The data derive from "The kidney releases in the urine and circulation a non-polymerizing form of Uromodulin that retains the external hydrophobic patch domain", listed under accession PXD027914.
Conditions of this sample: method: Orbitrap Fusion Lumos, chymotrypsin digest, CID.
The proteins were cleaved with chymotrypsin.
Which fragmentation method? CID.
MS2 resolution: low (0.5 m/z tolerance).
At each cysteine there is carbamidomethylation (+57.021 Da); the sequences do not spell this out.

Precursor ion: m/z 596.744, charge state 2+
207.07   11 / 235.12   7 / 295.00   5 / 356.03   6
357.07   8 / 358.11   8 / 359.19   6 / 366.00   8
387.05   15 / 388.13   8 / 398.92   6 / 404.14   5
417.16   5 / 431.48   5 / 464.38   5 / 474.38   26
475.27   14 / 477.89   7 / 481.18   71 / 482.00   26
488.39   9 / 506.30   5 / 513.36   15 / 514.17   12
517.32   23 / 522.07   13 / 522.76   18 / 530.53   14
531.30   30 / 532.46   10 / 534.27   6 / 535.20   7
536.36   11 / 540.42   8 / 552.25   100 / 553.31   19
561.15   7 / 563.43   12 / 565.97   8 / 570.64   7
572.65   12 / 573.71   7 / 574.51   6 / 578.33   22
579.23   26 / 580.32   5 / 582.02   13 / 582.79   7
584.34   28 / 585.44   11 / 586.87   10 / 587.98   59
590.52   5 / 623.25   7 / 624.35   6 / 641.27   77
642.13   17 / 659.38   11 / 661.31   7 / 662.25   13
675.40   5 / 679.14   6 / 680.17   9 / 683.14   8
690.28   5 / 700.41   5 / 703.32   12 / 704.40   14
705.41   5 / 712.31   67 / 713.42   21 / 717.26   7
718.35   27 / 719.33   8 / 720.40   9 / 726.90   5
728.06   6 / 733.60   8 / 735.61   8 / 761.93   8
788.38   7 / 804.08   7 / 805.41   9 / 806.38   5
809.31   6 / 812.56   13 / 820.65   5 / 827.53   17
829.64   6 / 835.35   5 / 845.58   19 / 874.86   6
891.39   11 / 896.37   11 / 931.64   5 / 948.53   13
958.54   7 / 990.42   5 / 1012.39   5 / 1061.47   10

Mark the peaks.
y4: 481.18
y5: 552.25
y6: 680.17
y8: 990.42
b4: 513.36
b5: 641.27
b6: 712.31
b8: 896.37
y5-H2O: 534.27
y6-H2O: 662.25
b5-H2O: 623.25
precursor-H2O++: 587.98
y4 13C: 482.00
y5 13C: 553.31
b5 13C: 642.13
b6 13C: 713.42

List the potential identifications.
SDYFQAPSDY
Confidence: 0.99
Runners-up: -